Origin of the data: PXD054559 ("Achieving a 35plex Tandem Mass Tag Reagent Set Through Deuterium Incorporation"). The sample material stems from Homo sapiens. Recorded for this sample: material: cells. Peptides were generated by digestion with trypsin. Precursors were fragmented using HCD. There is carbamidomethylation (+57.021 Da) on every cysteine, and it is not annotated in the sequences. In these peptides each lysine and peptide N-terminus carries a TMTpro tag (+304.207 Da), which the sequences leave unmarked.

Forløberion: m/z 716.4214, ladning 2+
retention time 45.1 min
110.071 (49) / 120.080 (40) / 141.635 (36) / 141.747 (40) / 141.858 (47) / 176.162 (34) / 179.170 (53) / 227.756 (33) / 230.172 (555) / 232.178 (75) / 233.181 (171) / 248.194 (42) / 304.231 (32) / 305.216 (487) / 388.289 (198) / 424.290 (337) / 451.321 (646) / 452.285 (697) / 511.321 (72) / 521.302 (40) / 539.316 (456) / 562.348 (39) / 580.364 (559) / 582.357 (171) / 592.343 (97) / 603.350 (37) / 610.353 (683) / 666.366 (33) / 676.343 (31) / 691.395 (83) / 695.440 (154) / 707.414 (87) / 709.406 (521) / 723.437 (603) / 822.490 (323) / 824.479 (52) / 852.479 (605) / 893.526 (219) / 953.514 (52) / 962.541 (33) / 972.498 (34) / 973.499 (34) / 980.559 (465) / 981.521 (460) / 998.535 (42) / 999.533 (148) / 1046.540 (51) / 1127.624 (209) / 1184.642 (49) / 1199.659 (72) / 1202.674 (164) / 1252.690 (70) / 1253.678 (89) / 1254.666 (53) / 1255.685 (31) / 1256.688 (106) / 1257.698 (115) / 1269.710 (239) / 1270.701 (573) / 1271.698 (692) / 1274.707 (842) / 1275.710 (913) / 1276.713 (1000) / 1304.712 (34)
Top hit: FSALEEK, near certain, 99%
PTMs: only the fixed ones | Calculated mass: 1430.8266 Da | Matched intensity: 53% | Bonds covered: 6 of 6 | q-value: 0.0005 | Source protein: Myomegalin (PDE4DIP, Q5VU43) | Position in protein: 496-502 | Precursor neutral mass: 1430.828 Da | Residues the ladder does not order: none
Ions assigned: 452.285: b_1, 610.353: b_3, 451.321: y_1, 852.479: b_5, 723.437: b_4, 580.364: y_2, 709.406: y_3, 305.216: cleaved tag, 980.559: y_6, 981.521: b_6, 539.316: b_2, 424.290: a_1, 822.490: y_4, 893.526: y_5, 582.357: a_3, 695.440: a_4, 592.343: b_3-H2O, 707.414: prec-H2O²⁺, 691.395: y_3-H2O, 511.321: a_2, 824.479: a_5, 521.302: b_2-H2O, 120.080: Imm-F, 562.348: y_2-H2O, 962.541: y_6-H2O